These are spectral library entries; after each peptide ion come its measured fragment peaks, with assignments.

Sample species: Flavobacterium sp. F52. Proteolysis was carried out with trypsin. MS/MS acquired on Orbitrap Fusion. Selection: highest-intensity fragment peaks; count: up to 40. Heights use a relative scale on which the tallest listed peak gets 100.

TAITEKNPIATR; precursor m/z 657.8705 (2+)
286.175=25 b3,
387.221=18 b4,
400.242=8 y7^2,
402.199=10,
404.186=15,
471.286=6,
473.234=13 internal-TEKN,
489.207=7,
514.287=8,
515.286=38 y9^2,
550.812=5,
557.338=72 y5,
571.829=56 y10^2,
584.319=5,
586.322=6,
607.346=26 y11^2,
627.802=5,
627.857=6,
631.744=5,
631.855=6,
635.851=7,
643.324=12,
648.828=8,
648.862=27 precursor-18^2,
649.289=12,
649.304=18,
649.320=13,
649.333=15,
649.363=29 precursor-17^2,
650.851=10,
671.382=100 y6,
682.382=7,
697.362=8,
758.365=6,
758.403=12 b7,
799.474=29 y7,
928.516=42 y8,
931.888=6,
943.548=6,
1029.568=65 y9
Certainty: 99%

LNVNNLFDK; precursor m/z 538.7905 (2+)
228.137=19 b2,
262.140=12 y2,
282.185=10,
342.177=15 internal-NNL,
379.193=6,
407.186=9,
409.209=30 y3,
441.243=13 b4,
442.200=6 internal-NVNN,
456.215=7,
489.247=5 internal-NNLF,
505.807=6,
510.271=6,
516.274=7,
521.271=13,
521.284=10,
522.289=24 y4,
527.292=5,
530.267=6 precursor-17^2,
634.316=5,
636.338=39 y5,
651.337=5 b6-17,
686.409=6,
703.335=7,
716.315=6,
719.340=9,
733.352=16 y6-17,
750.377=100 y6,
760.359=9,
798.317=6,
832.425=7 y7-17,
832.440=6,
834.374=26,
849.443=93 y7,
859.430=18,
860.415=6,
877.478=6,
946.461=17 y8-17,
963.484=54 y8,
974.448=10
Certainty: 99%

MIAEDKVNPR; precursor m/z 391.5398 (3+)
217.136=20 a2,
240.074=12,
255.145=24 y2-17,
270.112=11,
272.173=37 y2,
290.154=13,
299.170=10,
326.155=10,
347.704=11,
349.189=21,
355.708=12,
360.125=13,
360.538=13,
364.705=12 y6^2,
364.712=16,
370.192=11,
381.687=10,
386.213=47 y3,
420.219=30 y7-18^2,
425.731=11,
429.231=25,
435.228=17,
444.317=16,
455.738=21 y8-18^2,
461.281=13,
464.744=89 y8^2,
469.247=13,
485.281=100 y4,
510.335=21,
512.271=11,
512.788=10,
521.286=58 y9^2,
537.267=10,
613.377=62 y5,
655.310=18,
685.283=14,
688.339=26,
728.403=87 y6,
771.407=11,
857.441=29 y7
Certainty: 99%